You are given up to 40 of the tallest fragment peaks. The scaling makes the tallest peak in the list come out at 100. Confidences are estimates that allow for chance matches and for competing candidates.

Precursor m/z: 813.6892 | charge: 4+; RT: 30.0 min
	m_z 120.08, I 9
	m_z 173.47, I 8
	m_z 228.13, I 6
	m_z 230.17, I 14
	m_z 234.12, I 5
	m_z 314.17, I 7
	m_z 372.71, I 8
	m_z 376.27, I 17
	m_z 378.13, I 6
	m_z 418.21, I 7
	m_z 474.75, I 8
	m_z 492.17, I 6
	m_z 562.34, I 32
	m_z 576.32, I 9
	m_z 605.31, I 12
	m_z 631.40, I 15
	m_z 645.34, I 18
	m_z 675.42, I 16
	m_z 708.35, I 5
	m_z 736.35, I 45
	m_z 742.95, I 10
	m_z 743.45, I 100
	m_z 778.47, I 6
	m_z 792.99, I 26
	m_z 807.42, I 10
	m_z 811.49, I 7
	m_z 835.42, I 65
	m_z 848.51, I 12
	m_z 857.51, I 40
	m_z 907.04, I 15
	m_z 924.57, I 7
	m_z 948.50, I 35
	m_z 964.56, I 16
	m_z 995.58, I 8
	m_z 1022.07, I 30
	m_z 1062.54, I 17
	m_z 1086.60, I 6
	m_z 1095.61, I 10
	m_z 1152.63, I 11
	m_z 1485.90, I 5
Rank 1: (tmt)-ASSTC(cam)VLNFDDVEVPK(tmt)ENLLGEK(tmt) (99%)
Monoisotopic mass: 3250.7364 Da
Precursor error: -2.7 ppm
Share of listed intensity explained: 84%
Backbone bonds with an ion: 14 of 22
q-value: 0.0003
Protein match: Short/branched chain specific acyl-CoA dehydrogenase, mitochondrial (CTHT_0037110, G0S7P9)
Position in protein: 258-280
Observed mass: 3250.728 Da
Order taken from the database: A1-T4, P15-L19, G21-E22
Peak annotations:
* 376.27 = y1 +K(tmt)
* 562.34 = y3 +GE
* 675.42 = y4 +L
* 1485.90 = y9
* 743.45 = y9 2+
* 792.99 = y10 2+ +V
* 857.51 = y11 2+ +E
* 907.04 = y12 2+ +V
* 964.56 = y13 2+ +D
* 1022.07 = y14 2+ +D
* 1095.61 = y15 2+ +F
* 1152.63 = y16 2+ +N
* 576.32 = b4
* 736.35 = b5 +C(cam)
* 835.42 = b6 +V
* 948.50 = b7 +L
* 1062.54 = b8 +N
* 848.51 = y11-H2O 2+
* 1086.60 = y15-H2O 2+
* 708.35 = a5
* 807.42 = a6
* 228.13 = internal-LN
* 378.13 = internal-FDD
* 492.17 = internal-NFDD
* 811.49 = internal-PK(tmt)ENL
* 924.57 = internal-PK(tmt)ENLL
* 120.08 = imm. F
* 230.17 = intact tag

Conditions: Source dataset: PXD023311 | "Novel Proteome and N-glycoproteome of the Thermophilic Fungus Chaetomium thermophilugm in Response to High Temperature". The sample is from Thermochaetoides thermophila. Experimental condition: strain: CGMCC 3.17990; material: mycelium; medium: CCM medium; time: 3 days growth; temperature: 30, 50 and 55 °C mixed in one TMT set; fraction: 17. Protein digestion was performed with trypsin. Which instrument and fragmentation? Q Exactive Plus and HCD.